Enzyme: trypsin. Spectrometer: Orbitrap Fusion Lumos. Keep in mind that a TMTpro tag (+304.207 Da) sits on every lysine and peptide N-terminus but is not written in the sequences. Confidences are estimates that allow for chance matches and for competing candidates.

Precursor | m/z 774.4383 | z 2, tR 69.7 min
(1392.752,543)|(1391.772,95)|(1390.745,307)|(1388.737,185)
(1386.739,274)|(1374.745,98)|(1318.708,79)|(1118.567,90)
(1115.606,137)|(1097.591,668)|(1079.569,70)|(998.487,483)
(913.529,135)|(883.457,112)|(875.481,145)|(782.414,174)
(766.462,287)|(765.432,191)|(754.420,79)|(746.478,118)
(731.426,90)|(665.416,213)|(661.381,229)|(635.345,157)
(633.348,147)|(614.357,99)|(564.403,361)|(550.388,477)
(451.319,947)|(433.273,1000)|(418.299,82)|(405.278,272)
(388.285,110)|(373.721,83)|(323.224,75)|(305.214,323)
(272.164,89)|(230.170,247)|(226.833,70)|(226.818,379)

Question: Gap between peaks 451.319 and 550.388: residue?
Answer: Observed 99.069, residue mass 99.068, matched to valine (V).

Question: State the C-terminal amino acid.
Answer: The residue is lysine (K).

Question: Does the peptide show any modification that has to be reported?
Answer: Yes, as follows: oxidation on W2.

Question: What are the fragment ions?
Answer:
305.214	cleaved tag
405.278	a1
433.273	b1
451.319	y1
550.388	y2
635.345	b2
665.416	y3
754.420	a3
765.432	p-18^2
766.462	y4
782.414	b3
883.457	b4
913.529	y5
998.487	b5
1097.591	y6-18
1115.606	y6

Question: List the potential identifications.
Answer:
1. QW(+15.99)FTDVK, probable, 90%